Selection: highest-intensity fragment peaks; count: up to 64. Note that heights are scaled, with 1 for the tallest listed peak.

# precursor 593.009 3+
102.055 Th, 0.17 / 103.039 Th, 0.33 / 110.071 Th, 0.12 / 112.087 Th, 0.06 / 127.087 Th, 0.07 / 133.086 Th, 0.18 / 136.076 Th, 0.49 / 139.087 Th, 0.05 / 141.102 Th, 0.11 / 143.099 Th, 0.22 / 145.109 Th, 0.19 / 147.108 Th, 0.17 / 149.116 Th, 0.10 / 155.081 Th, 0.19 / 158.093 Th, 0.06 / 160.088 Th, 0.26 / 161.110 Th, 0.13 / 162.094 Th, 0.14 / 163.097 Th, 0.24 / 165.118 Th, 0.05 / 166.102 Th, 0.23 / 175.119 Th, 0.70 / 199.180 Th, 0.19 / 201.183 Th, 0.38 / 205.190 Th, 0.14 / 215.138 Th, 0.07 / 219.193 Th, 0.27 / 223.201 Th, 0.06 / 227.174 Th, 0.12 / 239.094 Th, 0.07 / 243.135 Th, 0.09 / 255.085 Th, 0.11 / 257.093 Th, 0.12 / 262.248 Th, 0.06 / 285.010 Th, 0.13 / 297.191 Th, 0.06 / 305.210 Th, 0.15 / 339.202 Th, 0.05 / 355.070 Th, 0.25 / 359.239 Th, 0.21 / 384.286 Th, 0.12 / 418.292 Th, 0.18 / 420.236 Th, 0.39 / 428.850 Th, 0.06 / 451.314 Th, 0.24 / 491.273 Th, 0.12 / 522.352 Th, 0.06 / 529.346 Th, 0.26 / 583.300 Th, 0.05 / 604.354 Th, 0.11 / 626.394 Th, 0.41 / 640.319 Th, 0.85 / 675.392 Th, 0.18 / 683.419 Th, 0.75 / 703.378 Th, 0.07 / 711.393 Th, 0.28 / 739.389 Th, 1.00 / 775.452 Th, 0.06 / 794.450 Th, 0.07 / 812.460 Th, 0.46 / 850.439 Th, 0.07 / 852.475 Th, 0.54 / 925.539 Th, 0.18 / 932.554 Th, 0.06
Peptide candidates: {"(itraq8)-DYGVLLEGPGIALR": "99%"}
Modified residues: an iTRAQ 8-plex tag on the N-terminus; Formula: C74[13C]7H133N20[15N]O23; Cleavages seen: 11 of 13; Neutral mass: 1776.005 Da; Stretches of unproven order: G10-I11, A12-L13
Annotation:
102.055 Th, 0.17 [imm(E)] / 103.039 Th, 0.33 [?] / 110.071 Th, 0.12 [?] / 112.087 Th, 0.06 [imm(R-NH3)] / 127.087 Th, 0.07 [int. GP-CO] / 133.086 Th, 0.18 [?] / 136.076 Th, 0.49 [imm(Y)] / 139.087 Th, 0.05 [?] / 141.102 Th, 0.11 [?] / 143.099 Th, 0.22 [?] / 145.109 Th, 0.19 [?] / 147.108 Th, 0.17 [?] / 149.116 Th, 0.10 [?] / 155.081 Th, 0.19 [int. GP] / 158.093 Th, 0.06 [y1-NH3] / 160.088 Th, 0.26 [?] / 161.110 Th, 0.13 [?] / 162.094 Th, 0.14 [?] / 163.097 Th, 0.24 [?] / 165.118 Th, 0.05 [?] / 166.102 Th, 0.23 [?] / 175.119 Th, 0.70 [y1] / 199.180 Th, 0.19 [int. LL-CO] / 201.183 Th, 0.38 [?] / 205.190 Th, 0.14 [?] / 215.138 Th, 0.07 [int. LE-CO] / 219.193 Th, 0.27 [?] / 223.201 Th, 0.06 [?] / 227.174 Th, 0.12 [int. LL] / 239.094 Th, 0.07 [?] / 243.135 Th, 0.09 [int. LE] / 255.085 Th, 0.11 [?] / 257.093 Th, 0.12 [?] / 262.248 Th, 0.06 [?] / 285.010 Th, 0.13 [?] / 297.191 Th, 0.06 [?] / 305.210 Th, 0.15 [intact tag] / 339.202 Th, 0.05 [int. PGIA] / 355.070 Th, 0.25 [?] / 359.239 Th, 0.21 [y3] / 384.286 Th, 0.12 [?] / 418.292 Th, 0.18 [?] / 420.236 Th, 0.39 [b1] / 428.850 Th, 0.06 [?] / 451.314 Th, 0.24 [?] / 491.273 Th, 0.12 [?] / 522.352 Th, 0.06 [?] / 529.346 Th, 0.26 [y5] / 583.300 Th, 0.05 [b2] / 604.354 Th, 0.11 [?] / 626.394 Th, 0.41 [y6] / 640.319 Th, 0.85 [b3] / 675.392 Th, 0.18 [?] / 683.419 Th, 0.75 [y7] / 703.378 Th, 0.07 [?] / 711.393 Th, 0.28 [a4] / 739.389 Th, 1.00 [b4] / 775.452 Th, 0.06 [?] / 794.450 Th, 0.07 [y8-H2O] / 812.460 Th, 0.46 [y8] / 850.439 Th, 0.07 [?] / 852.475 Th, 0.54 [b5] / 925.539 Th, 0.18 [y9] / 932.554 Th, 0.06 [?]

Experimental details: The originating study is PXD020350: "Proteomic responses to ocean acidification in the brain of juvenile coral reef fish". The material is from Acanthochromis polyacanthus. Sample conditions: material: whole brain; time: juvenile, 5 weeks old; extract: protein, tryptic peptides, SCX fractionated; mixed channels: control and elevated CO2 (short-term, long-term, inter-generational) for sensitive and tolerant parental phenotypes. The protease here was trypsin. Analysis was carried out on Q Exactive HF.